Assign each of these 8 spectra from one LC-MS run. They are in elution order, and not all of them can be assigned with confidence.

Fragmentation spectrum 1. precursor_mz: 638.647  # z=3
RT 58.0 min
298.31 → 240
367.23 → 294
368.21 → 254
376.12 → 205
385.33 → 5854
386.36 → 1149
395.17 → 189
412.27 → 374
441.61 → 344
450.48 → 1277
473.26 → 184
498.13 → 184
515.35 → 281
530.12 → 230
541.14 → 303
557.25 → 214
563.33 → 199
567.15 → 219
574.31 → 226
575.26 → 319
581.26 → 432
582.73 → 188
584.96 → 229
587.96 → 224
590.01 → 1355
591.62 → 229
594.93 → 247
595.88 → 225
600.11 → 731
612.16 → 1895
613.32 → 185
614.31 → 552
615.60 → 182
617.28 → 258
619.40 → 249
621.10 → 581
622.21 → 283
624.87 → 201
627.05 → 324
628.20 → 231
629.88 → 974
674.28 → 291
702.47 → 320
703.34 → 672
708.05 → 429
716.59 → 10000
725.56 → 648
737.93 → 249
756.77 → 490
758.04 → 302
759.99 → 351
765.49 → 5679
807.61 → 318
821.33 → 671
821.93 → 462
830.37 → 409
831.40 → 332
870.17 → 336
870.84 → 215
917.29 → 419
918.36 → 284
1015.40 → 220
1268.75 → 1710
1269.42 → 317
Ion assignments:
ion	m/z
y_3 +PIR	385.33
y_7^2	450.48
b_6	1015.40
b_8^2 +EN	629.88
b_9^2 +R	708.05
b_10^2 +D	765.49
y_3-H2O	367.23
y_10-H2O^2	612.16
b_2-H3PO4	412.27
b_3-H3PO4	575.26
b_4-H3PO4	674.28
b_10-H3PO4^2	716.59
b_12-H3PO4^2	821.33
y_3 M+1	386.36
Matches:
- (tmt)-IS(ph)YVQDENRDPIR, almost certain, 98%
Explained intensity: 62%

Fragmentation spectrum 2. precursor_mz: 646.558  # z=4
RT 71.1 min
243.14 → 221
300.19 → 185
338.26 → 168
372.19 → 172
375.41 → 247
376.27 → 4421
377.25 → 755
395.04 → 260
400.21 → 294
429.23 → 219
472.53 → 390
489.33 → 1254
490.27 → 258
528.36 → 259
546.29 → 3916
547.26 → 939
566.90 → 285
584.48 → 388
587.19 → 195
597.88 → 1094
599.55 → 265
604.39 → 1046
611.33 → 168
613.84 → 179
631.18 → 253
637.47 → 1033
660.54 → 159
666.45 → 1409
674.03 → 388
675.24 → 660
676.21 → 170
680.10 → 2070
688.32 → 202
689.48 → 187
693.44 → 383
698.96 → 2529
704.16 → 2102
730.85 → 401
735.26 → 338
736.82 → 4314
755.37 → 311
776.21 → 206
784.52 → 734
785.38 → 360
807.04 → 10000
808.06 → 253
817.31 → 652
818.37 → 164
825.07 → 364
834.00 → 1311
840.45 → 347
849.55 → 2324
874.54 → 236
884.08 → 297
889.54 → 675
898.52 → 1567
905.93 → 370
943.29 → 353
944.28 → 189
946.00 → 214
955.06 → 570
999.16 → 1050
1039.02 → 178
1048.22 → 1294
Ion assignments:
ion	m/z
y_1 +K(tmt)	376.27
y_2 +L	489.33
y_3 +G	546.29
y_14^2	884.08
b_3 +(tmt)-NEN	587.19
b_4 +T	688.32
b_5 +E	817.31
b_13^2	834.00
b_14^2 +E	898.52
b_17^2 +LEG	1048.22
b_7-H3PO4	943.29
b_12-H3PO4^2	735.26
b_14-H3PO4^2	849.55
b_15-H3PO4^2	905.93
y_16^2 or b_17-H3PO4^2	999.16
y_1 M+1	377.25
y_2 M+1	490.27
y_3 M+1	547.26
b_5 M+1	818.37
b_7-H3PO4 M+1	944.28
Matches:
- (tmt)-NENTEGS(ph)PQEDGVELEGLK(tmt), almost certain, 99%
Explained intensity: 38%

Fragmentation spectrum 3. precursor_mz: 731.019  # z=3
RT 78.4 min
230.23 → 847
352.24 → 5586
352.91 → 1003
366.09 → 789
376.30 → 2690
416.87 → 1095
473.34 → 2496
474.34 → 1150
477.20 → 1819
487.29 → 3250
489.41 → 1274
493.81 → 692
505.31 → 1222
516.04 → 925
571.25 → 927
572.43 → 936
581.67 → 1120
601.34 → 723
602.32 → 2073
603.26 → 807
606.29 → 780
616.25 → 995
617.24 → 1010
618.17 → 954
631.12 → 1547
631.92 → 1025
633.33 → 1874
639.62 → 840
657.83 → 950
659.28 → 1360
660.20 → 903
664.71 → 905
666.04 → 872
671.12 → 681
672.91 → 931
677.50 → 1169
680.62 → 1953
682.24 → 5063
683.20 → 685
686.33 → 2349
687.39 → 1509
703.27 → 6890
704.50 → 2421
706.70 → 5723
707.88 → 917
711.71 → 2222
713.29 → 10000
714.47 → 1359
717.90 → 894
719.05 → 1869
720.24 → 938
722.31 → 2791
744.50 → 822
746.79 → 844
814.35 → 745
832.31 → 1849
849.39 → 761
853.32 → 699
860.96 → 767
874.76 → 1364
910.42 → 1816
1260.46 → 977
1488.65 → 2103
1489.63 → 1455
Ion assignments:
ion	m/z
y_1 +K(tmt)	376.30
y_2 +T	477.20
y_3 +E	606.29
y_4 +P	703.27
y_4^2	352.24
y_5 +E	832.31
y_5^2	416.87
b_3 +(tmt)-DII	571.25
b_4 +D	686.33
b_5 +Y	849.39
b_8 +ES(ph)D	1260.46
b_9^2 +V	680.62
b_10 +E	1488.65
y_5-H2O	814.35
b_8-H3PO4^2	581.67
b_9-H2O^2	671.12
b_8^2 or b_9-H3PO4^2	631.12
b_10 M+1	1489.63
Matches:
- (tmt)-DIIDYES(ph)DVEPETK(tmt), highly likely, 90%
- (tmt)-DIIDY(ph)ESDVEPETK(tmt), less likely, 10%
Explained intensity: 32%

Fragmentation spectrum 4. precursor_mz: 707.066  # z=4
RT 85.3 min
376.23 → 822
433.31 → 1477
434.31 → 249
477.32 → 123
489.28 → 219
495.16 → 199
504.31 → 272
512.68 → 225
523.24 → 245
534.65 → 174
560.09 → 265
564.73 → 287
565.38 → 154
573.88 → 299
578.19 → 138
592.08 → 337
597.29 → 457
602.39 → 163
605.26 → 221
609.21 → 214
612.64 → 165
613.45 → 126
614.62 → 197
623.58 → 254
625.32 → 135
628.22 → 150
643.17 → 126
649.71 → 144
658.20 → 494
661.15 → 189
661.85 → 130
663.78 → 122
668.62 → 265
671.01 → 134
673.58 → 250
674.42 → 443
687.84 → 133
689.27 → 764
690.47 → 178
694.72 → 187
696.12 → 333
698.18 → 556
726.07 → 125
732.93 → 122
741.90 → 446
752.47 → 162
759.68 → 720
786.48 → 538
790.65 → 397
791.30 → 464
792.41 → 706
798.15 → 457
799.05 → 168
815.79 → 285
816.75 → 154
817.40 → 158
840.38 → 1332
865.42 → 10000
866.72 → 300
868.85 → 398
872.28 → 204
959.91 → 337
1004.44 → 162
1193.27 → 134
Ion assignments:
ion	m/z
y_1 +K(tmt)	376.23
y_2 +G	433.31
y_3 +A	504.31
y_4 +T	605.26
y_11^2	573.88
y_12^2 +V	623.58
b_4	698.18
b_13^2	840.38
b_14^2 +G	868.85
b_12-H3PO4^2	741.90
y_2 M+1	434.31
Matches:
- (tmt)-GDS(ph)EEAS(ph)GAEEEVGTVAAAATAGK(tmt), highly likely, 90%
Explained intensity: 21%

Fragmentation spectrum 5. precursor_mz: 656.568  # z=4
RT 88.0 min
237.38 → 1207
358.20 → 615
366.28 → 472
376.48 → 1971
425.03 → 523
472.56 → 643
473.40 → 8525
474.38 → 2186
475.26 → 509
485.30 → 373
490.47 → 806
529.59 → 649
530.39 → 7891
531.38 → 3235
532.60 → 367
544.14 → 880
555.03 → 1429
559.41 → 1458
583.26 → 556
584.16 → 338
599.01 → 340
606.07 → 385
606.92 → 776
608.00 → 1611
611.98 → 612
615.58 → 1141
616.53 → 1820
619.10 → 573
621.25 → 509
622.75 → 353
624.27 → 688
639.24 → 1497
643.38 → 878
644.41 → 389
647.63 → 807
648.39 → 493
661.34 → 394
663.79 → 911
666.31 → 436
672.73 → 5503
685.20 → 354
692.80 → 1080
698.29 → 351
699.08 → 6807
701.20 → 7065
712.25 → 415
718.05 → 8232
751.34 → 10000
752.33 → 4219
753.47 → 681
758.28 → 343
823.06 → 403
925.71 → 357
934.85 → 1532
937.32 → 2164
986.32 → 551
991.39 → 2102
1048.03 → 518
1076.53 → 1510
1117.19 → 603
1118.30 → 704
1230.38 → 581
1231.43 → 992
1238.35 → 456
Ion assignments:
ion	m/z
y_2 +PK(tmt)	473.40
y_2^2	237.38
y_3 +G	530.39
y_4 +L	643.38
y_10^2	701.20
y_13^2 +EGG	823.06
y_15^2 +PM	937.32
b_3 +(tmt)-VSS(ph)	583.26
b_5 +PA	751.34
b_7^2 +PM	490.47
b_10^2 +EGG	611.98
b_15^2	934.85
b_16^2 +L	991.39
b_3-H3PO4	485.30
y_1 or b_5^2	376.48
y_2 M+1	474.38
y_3 M+1	531.38
y_4 M+1	644.41
b_5 M+1	752.33
Matches:
- (tmt)-VSS(ph)PAPMEGGEEEEELLGPK(tmt), more likely than not, 65%
- (tmt)-VS(ph)SPAPMEGGEEEEELLGPK(tmt), less likely, 20%

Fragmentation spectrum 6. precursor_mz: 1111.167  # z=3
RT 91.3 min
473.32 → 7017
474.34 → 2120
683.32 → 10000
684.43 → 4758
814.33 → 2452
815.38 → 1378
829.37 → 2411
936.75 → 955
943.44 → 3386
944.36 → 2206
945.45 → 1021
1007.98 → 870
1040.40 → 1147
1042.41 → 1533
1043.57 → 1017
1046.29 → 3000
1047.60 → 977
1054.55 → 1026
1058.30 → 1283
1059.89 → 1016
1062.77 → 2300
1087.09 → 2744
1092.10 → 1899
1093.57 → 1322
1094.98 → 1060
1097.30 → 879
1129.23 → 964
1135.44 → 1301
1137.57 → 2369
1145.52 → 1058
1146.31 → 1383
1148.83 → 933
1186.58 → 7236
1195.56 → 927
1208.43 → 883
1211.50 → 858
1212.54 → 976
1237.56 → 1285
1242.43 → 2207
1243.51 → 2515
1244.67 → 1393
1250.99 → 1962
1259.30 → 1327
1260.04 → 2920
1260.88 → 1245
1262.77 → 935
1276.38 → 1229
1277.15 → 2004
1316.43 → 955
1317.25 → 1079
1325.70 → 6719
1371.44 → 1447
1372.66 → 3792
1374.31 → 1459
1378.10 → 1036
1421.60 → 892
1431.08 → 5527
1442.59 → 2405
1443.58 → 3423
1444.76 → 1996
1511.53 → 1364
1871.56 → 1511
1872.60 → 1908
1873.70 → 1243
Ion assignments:
ion	m/z
y_2 +PK(tmt)	473.32
y_4 +PL	683.32
y_5 +M	814.33
y_6 +E	943.44
y_7 +V	1042.41
b_7	1129.23
b_8 +I	1242.43
b_9 +E	1371.44
b_10 +A	1442.59
b_14	1871.56
b_17^2 +SDD	1094.98
b_18^2 +T	1145.52
b_20^2 +VE	1259.30
y_11-NH3	1443.58
b_11-H2O	1511.53
b_17-H3PO4^2	1046.29
b_19-H3PO4^2	1146.31
y_2 M+1	474.34
y_4 M+1	684.43
y_5 M+1	815.38
y_6 M+1	944.36
y_7 M+1	1043.57
y_11-NH3 M+1	1444.76
b_14 M+1	1872.60
Matches:
- (tmt)-EEEEDS(ph)TIEASDQVSDDTVEMPLPK(tmt), more likely than not, 65%
- (tmt)-EEEEDST(ph)IEASDQVSDDTVEMPLPK(tmt), less likely, 20%

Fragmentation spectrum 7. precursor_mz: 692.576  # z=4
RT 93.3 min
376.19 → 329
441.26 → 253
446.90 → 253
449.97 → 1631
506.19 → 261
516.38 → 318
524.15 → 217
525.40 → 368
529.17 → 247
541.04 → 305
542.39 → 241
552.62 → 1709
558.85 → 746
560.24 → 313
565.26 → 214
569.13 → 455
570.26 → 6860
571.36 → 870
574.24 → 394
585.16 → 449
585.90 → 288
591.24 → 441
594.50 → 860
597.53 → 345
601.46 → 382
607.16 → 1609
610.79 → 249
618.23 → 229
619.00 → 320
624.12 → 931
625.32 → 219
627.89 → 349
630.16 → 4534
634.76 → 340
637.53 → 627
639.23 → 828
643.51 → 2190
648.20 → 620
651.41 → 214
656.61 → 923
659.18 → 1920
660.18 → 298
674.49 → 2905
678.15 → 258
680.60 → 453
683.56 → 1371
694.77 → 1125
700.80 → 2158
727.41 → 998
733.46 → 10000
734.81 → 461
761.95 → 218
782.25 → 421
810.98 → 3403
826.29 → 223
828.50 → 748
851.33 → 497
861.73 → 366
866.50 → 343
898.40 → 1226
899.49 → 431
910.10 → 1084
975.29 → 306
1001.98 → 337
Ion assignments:
ion	m/z
y_5	591.24
y_8 +PPI	898.40
y_8^2	449.97
y_14^2	810.98
y_16^2 +PT	910.10
y_16^3	607.16
y_19^3 +PDS(ph)	733.46
b_3 +(tmt)-GPG	441.26
b_4 +E	570.26
b_6 +PD	782.25
b_7-H3PO4	851.33
y_17-H3PO4^3 or b_11-H3PO4^2	630.16
b_4 M+1	571.36
y_8 M+1	899.49
Matches:
- (tmt)-GPGEPDS(ph)PTPLHPPT(ph)PPILSTDR, highly likely, 90%
Explained intensity: 52%

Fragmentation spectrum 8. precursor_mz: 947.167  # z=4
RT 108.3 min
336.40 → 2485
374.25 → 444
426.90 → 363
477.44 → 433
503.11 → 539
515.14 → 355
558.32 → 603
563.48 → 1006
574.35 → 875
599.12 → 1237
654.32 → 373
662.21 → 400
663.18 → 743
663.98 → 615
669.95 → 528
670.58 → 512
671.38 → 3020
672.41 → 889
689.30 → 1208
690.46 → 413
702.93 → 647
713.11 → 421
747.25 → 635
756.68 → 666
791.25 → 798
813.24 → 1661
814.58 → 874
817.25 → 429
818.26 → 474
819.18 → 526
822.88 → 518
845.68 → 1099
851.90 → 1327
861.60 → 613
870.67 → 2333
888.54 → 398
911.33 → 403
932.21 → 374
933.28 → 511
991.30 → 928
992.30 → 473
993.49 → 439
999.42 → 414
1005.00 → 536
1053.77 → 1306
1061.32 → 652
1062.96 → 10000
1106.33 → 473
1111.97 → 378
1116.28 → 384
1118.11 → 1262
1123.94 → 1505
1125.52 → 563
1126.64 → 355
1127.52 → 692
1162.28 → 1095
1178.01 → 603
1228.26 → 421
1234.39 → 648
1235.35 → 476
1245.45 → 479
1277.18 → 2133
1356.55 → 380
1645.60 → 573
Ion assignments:
ion	m/z
y_3 +PTK(tmt)	574.35
y_4 +P	671.38
y_4^2	336.40
y_8	1125.52
y_8^2	563.48
y_9^2 +A	599.12
y_14^2	870.67
y_18^2	1062.96
y_19^2 +E	1127.52
b_4	515.14
b_5 +F	662.21
b_6 +E	791.25
b_8 +EA	991.30
b_9 +D	1106.33
b_10 +Q	1234.39
y_4-NH3	654.32
y_17-H2O^2	1005.00
y_19-H2O^2	1118.11
b_14-NH3	1645.60
y_18-H2O^2 or y_18-NH3^2	1053.77
y_4 M+1	672.41
b_8 M+1	992.30
y_8 M+1	1126.64
b_10 M+1	1235.35
Matches:
- (ac)-MEDPFEEADQPTTEPGMVLDSVEAGDTT(ph)PPTK(tmt), more likely than not, 80%
- (ac)-MEDPFEEADQPTTEPGMVLDSVEAGDT(ph)TPPTK(tmt), less likely, 15%

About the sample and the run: Biological source: Homo sapiens. Conditions of this sample: strain: HEK293T; material: cells; extract: phosphopeptide enrichment (Fe-NTA); fraction: 3. The proteins had been digested by trypsin. Fragmentation was carried out by CID, with Orbitrap Fusion Lumos as the instrument. Expect fragment mass errors of up to 0.5 m/z.